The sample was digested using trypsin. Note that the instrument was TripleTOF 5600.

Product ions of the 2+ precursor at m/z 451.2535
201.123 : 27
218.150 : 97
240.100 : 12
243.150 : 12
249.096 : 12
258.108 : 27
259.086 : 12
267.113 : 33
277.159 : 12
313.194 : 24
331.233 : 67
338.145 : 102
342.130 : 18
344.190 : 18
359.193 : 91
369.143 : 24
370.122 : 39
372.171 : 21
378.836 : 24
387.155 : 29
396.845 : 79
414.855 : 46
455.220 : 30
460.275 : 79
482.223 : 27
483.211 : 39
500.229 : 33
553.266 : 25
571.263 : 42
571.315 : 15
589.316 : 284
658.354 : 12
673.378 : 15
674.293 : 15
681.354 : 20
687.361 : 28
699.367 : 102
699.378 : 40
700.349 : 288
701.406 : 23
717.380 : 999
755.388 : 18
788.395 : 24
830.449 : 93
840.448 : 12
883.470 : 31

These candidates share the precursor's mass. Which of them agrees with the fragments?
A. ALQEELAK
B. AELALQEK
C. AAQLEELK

A = ALQEELAK. Tally of matched b and y ions: 9 for A, 3 for B and 2 for C.

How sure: 0.99
What each peak is: 717.38 is y_6, 700.35 is y_6-17, 589.32 is y_5, 699.37 is y_6-18, 218.15 is y_2, 830.45 is y_7, 359.19 is y_6^2+, 460.28 is y_4, 331.23 is y_3, 571.26 is b_5, 500.23 is internal-LQEE, 258.11 is internal-QE, 201.12 is y_2-17, 553.27 is b_5-18, 755.39 is b_7, 571.32 is y_5-18